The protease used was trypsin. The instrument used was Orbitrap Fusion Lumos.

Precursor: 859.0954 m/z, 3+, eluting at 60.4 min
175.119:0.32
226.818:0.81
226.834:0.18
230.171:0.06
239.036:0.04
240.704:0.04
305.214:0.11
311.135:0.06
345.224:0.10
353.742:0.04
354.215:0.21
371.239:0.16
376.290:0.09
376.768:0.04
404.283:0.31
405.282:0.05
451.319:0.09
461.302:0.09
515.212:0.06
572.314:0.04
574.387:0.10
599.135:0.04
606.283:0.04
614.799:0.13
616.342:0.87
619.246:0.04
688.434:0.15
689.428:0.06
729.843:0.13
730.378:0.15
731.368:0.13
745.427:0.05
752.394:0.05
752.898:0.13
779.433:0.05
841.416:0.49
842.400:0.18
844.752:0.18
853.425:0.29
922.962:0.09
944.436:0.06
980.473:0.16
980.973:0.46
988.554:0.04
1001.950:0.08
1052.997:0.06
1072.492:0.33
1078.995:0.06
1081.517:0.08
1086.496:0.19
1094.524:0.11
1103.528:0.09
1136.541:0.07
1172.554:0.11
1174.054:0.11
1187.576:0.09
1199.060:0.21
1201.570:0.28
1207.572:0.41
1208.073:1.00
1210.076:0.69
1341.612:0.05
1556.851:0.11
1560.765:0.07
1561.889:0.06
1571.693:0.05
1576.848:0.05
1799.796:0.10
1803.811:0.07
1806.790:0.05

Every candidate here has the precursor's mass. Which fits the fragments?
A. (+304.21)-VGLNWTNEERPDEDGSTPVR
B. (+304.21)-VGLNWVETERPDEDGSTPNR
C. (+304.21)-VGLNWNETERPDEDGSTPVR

C = (+304.21)-VGLNWNETERPDEDGSTPVR.

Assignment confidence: very high
Ions assigned: y1+ at 175.119, intact tag at 305.214, y3-NH3+ at 354.215, y3+ at 371.239, a1+ at 376.290, b1+ at 404.283, b2+ at 461.302, b3+ at 574.387, y11-NH3++ at 606.283, y11++ at 614.799, y6+ at 616.342, b4+ at 688.434, y13++ at 729.843, y7+ at 731.368, b10++ at 752.394, y8-H2O+ at 842.400, p-NH3+++ at 853.425, b13++ at 922.962, y16++ at 944.436, b14++ at 980.473, b6+ at 988.554, y10+ at 1072.492, y19++ at 1086.496, b17-NH3++ at 1094.524